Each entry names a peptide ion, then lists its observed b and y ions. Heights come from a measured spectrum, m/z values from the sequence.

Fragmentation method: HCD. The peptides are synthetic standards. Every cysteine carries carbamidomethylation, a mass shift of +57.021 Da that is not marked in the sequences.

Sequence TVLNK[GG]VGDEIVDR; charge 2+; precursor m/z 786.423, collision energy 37
BEGIN PEAKS
* 175.119	0.410 (y1+)
* 201.123	0.390 (b2+)
* 290.146	0.080 (y2+)
* 314.207	0.070 (b3+)
* 389.214	0.090 (y3+)
* 502.298	0.170 (y4+)
* 572.801	0.030 (y9++)
* 629.823	0.020 (y10++)
* 631.341	0.390 (y5+)
* 670.388	0.040 (b5+)
* 746.368	0.070 (y6+)
* 803.389	1.000 (y7+)
* 902.458	0.700 (y8+)
* 1144.596	0.200 (y9+)
* 1258.639	0.210 (y10+)
* 1371.723	0.150 (y11+)
END PEAKS

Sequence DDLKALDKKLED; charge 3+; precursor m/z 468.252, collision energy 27
BEGIN PEAKS
* 134.045	0.357 (y1+)
* 231.061	0.357 (b2+)
* 316.684	0.428 (y5++)
* 374.198	0.071 (y6++)
* 466.258	0.286 (y8++)
* 504.266	0.143 (y4+)
* 530.306	0.643 (y9++)
* 543.277	0.143 (b5+)
* 570.835	0.071 (b10++)
* 586.848	1.000 (y10++)
* 632.361	0.143 (y5+)
* 635.356	0.357 (b11++)
* 644.361	0.286 (y11++)
* 656.361	0.071 (b6+)
* 747.388	0.143 (y6+)
* 771.388	0.143 (b7+)
* 931.509	0.071 (y8+)
END PEAKS

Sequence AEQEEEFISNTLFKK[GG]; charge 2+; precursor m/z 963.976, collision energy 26
BEGIN PEAKS
* 201.087	0.110 (b2+)
* 261.156	0.340 (y1+)
* 329.146	0.160 (b3+)
* 389.251	0.470 (y2+)
* 458.188	0.180 (b4+)
* 536.319	0.330 (y3+)
* 587.231	0.160 (b5+)
* 649.403	0.120 (y4+)
* 716.273	0.280 (b6+)
* 750.451	0.130 (y5+)
* 799.907	0.040 (y12++)
* 863.342	0.330 (b7+)
* 863.936	0.150 (y13++)
* 864.494	0.200 (y6+)
* 928.457	0.040 (y14++)
* 951.526	1.000 (y7+)
* 976.426	0.240 (b8+)
* 1063.458	0.050 (b9+)
* 1064.610	0.380 (y8+)
* 1211.678	0.380 (y9+)
* 1278.548	0.080 (b11+)
* 1340.721	0.230 (y10+)
* 1391.633	0.030 (b12+)
* 1469.763	0.140 (y11+)
* 1538.701	0.050 (b13+)
* 1598.806	0.090 (y12+)
END PEAKS